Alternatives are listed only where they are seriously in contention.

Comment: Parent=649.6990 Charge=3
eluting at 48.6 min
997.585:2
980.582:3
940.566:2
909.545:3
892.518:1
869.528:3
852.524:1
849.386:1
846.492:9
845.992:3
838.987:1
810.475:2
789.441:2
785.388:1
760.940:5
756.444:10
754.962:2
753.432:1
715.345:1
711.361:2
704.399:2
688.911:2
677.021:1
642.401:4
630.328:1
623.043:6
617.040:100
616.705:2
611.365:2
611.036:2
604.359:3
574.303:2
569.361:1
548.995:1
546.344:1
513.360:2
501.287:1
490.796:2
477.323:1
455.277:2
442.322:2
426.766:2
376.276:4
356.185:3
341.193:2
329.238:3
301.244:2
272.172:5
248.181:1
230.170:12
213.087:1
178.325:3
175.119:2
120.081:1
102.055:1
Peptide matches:
* [TMT6plex]-VLAENLAGPGK[TMT6plex]PS[Phospho]R (prob. 99%)
PTMs: a TMT 6/10/11-plex tag on the N-terminus, a TMT 6/10/11-plex tag on K11 and phosphorylation on S13 | Chemical formula: C77[13C]8H146N21[15N]2O26P | Share of listed intensity explained: 73% | Measured neutral mass: 1946.075 Da | Stretches of unproven order: P9-K11, P12-S13
Ion assignments:
102.055 imm(E)
175.119 y1
230.170 tag ion
301.244 a1
329.238 b1
341.193 y3-H3PO4
426.766 y6-H3PO4++
442.322 b2
455.277 y7-H3PO4++
490.796 y8-H3PO4++
513.360 b3
569.361 internal-GPGK[TMT6plex]
604.359 y10-H3PO4++
617.040 p-H3PO4+++
642.401 b4
704.399 y12-H3PO4++
754.962 b11++
756.444 b5
760.940 y13-H3PO4++
852.524 y6-H3PO4
869.528 b6
909.545 y7-H3PO4
940.566 b7
980.582 y8-H3PO4
997.585 b8

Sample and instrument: Organism(s): Mus musculus. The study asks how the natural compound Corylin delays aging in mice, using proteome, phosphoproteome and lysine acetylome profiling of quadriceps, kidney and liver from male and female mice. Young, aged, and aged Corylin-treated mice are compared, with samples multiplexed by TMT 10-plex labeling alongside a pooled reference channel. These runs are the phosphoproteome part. Peptides were produced with trypsin as the protease. The peptides were measured on Orbitrap Fusion Lumos.